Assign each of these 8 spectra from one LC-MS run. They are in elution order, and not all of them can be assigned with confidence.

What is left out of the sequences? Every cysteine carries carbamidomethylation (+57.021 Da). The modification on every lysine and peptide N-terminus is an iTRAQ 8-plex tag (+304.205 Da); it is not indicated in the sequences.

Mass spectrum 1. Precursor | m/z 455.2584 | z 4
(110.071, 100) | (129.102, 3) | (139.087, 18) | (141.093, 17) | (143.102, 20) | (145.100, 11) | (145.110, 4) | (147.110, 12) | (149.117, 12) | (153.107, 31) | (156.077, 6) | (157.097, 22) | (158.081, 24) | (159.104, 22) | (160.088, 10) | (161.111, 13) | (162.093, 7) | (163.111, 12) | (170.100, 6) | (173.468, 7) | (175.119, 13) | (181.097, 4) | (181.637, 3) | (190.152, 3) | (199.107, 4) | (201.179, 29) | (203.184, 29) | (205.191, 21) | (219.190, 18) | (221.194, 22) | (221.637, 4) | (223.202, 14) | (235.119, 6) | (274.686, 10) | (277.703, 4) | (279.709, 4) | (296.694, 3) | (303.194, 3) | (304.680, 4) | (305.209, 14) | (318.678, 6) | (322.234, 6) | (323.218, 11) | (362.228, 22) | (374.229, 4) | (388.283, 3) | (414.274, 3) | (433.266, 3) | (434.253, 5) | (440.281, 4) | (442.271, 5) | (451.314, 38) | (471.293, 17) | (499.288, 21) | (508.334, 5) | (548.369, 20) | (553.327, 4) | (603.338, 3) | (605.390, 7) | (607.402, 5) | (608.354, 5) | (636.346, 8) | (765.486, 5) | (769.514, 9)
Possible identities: {"GHHPTLGEHPK": "outside chance"}
Interpreted peaks:
| m/z | ion |
|---|---|
| 110.071 | H immonium |
| 274.686 | y2^2 |
| 305.209 | tag ion |
| 318.678 | b3^2 |
| 362.228 | b1 |
| 451.314 | y1 |
| 471.293 | a2 |
| 499.288 | b2 |
| 548.369 | y2 |
| 608.354 | a3 |
| 636.346 | b3 |

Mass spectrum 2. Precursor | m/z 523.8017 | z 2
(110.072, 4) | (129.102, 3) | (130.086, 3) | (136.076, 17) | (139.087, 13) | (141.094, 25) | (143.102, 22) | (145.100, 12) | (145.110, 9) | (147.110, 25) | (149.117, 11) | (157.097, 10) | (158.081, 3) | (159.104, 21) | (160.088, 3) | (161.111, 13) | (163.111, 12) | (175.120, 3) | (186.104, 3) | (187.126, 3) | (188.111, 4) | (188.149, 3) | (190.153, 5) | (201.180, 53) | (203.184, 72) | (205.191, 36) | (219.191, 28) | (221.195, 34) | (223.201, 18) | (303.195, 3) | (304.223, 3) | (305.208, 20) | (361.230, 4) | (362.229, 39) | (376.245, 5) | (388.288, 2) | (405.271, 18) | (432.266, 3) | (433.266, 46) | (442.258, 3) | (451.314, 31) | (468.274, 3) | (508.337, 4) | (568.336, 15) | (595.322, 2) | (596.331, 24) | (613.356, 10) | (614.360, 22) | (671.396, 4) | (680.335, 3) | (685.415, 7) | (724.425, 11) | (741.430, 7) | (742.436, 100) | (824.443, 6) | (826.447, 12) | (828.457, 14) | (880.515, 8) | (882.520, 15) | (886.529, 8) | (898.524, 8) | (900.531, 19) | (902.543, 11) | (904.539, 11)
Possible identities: unknown

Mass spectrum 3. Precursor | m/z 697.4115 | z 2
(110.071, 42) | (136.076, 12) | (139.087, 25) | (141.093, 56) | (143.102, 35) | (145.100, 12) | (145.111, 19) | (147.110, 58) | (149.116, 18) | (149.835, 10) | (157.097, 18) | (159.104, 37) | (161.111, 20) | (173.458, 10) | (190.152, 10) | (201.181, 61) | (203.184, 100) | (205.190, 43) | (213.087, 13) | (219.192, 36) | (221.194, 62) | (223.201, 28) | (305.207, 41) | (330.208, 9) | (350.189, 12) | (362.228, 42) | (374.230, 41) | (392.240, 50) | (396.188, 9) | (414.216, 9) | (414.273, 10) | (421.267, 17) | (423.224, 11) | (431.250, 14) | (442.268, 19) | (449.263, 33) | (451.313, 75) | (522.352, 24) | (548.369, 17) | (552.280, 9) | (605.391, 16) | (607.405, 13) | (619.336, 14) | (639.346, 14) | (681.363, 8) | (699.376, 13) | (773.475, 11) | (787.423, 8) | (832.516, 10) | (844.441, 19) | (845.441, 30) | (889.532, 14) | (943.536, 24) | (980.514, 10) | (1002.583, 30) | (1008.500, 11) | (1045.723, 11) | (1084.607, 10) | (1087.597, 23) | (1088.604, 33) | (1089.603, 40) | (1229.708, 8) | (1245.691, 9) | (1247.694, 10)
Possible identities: {"GEAGAPGVK": "favoured"}
Interpreted peaks:
| m/z | ion |
|---|---|
| 362.228 | b1 |
| 451.313 | y1 |
| 607.405 | y3 |
| 619.336 | b4 |
| 787.423 | b6 |
| 832.516 | y6 |
| 844.441 | b7 |

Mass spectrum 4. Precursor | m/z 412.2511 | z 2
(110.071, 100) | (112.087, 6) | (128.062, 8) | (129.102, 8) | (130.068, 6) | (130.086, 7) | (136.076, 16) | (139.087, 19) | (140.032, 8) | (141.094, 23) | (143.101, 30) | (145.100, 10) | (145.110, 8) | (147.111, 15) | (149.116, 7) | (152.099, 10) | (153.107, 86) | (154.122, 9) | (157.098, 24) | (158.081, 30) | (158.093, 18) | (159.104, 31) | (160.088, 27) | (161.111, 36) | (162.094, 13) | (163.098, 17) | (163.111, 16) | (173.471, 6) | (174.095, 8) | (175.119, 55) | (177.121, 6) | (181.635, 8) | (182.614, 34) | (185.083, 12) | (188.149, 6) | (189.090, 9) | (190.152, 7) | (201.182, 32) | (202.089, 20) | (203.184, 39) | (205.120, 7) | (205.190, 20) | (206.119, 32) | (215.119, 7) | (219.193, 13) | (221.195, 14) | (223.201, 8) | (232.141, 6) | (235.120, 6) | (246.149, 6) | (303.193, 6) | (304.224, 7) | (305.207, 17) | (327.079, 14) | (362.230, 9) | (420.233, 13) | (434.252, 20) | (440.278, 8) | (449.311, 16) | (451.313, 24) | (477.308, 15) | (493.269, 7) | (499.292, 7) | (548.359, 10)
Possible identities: unknown

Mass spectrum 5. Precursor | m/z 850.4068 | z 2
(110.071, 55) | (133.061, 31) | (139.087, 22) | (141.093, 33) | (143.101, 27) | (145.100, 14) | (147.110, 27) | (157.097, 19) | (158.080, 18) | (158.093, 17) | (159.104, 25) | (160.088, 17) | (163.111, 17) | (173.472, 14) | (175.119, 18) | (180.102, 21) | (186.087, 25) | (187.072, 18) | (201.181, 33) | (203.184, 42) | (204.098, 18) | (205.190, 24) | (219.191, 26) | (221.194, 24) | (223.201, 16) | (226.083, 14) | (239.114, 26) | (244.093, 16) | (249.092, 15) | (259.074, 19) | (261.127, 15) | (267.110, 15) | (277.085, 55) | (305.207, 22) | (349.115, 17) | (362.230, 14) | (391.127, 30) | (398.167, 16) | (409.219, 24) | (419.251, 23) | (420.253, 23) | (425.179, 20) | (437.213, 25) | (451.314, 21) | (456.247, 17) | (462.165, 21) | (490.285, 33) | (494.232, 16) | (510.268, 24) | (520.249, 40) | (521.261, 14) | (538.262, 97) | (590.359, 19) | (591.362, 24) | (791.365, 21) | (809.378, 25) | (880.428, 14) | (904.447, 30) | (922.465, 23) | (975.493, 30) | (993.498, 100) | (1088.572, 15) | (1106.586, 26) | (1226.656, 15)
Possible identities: unassigned

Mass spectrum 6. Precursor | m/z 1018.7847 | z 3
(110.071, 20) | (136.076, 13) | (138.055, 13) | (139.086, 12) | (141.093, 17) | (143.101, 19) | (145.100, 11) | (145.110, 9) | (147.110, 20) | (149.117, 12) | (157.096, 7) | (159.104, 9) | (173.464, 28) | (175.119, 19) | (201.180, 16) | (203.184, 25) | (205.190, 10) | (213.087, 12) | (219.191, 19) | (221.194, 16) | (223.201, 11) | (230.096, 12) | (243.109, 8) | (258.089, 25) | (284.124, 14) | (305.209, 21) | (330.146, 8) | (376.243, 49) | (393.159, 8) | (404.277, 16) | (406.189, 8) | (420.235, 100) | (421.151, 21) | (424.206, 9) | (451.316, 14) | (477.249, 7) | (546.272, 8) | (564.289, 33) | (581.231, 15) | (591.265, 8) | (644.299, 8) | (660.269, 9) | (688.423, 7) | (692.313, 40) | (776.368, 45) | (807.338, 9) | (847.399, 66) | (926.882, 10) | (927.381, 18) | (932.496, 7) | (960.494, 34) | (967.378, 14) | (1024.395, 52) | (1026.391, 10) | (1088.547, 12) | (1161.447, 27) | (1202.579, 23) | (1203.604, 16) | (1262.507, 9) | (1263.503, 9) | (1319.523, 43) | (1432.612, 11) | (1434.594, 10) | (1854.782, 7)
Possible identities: no confident match

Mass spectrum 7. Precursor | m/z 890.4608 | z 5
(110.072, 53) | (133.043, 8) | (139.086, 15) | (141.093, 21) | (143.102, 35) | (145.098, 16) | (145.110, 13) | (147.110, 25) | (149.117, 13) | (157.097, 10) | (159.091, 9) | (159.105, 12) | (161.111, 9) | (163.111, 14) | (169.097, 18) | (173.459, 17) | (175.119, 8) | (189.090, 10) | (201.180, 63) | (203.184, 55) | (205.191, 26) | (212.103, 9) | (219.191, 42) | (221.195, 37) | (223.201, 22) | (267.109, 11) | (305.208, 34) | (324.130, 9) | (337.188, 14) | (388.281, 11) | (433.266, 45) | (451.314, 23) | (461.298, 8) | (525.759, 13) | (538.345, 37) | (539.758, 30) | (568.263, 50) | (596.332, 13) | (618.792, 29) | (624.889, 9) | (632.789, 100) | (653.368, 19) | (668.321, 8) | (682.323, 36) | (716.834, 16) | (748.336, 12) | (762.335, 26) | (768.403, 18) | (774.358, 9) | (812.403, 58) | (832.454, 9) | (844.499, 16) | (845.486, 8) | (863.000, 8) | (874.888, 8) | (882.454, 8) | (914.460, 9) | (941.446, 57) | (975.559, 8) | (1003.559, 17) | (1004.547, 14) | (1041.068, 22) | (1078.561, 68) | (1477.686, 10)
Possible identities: no confident match

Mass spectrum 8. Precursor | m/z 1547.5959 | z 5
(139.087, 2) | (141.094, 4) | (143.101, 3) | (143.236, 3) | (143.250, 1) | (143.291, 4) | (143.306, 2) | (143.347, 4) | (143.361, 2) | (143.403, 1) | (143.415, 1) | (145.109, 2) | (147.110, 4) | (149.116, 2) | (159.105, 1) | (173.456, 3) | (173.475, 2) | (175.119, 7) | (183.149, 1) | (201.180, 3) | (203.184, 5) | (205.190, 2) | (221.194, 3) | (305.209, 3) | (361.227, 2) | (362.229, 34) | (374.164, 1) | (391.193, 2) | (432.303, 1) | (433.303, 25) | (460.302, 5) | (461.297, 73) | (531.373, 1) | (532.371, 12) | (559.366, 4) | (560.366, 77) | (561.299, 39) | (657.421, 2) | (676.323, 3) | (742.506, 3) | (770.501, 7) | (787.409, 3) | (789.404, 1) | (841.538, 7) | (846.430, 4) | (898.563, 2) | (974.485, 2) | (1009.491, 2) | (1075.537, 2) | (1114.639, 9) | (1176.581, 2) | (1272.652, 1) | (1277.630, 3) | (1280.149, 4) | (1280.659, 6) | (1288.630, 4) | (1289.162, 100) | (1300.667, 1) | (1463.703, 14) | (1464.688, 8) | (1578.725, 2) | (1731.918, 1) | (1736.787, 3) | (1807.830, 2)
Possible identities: no peptide assigned

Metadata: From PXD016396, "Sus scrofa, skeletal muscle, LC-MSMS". The sample material stems from Sus scrofa domesticus. Protein cleavage by trypsin. Spectra from Orbitrap Fusion, fragmentation method HCD.